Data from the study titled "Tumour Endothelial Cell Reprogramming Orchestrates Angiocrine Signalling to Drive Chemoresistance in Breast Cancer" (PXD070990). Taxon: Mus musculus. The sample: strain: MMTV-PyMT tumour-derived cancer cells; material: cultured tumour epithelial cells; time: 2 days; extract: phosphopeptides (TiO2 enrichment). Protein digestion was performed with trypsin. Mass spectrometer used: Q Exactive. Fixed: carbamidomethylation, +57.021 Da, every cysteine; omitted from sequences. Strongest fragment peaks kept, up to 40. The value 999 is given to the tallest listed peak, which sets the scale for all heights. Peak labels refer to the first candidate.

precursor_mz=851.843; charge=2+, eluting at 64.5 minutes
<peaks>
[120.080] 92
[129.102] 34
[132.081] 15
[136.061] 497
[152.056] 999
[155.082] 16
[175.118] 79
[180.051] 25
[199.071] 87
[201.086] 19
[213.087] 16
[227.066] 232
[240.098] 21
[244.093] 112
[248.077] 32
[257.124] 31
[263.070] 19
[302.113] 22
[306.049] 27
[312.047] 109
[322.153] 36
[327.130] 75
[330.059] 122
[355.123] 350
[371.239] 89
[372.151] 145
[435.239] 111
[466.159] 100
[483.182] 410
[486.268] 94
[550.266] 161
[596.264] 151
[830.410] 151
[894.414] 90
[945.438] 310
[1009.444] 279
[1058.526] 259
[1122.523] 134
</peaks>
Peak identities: {"175.118": "y1", "227.066": "b2-H3PO4", "322.153": "y2", "355.123": "b3-H3PO4", "371.239": "y3-CH4SO", "372.151": "internal-DQQ", "435.239": "y3", "483.182": "b4-H3PO4", "486.268": "y4-CH4SO", "550.266": "y4", "596.264": "b5-H3PO4", "830.410": "y7-CH4SO", "894.414": "y7", "945.438": "y8-CH4SO", "1009.444": "y8", "1058.526": "y9-CH4SO", "1122.523": "y9"}
Proposed sequence: [+42.0106]-S[+79.9663]DQQLDCALDLM[+15.9949]R (confident, 99%)
Elemental formula: C64H108N19O29PS2
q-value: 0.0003
Measured neutral mass: 1701.671 Da
Order not shown by the fragments: S1-Q4, C7-L9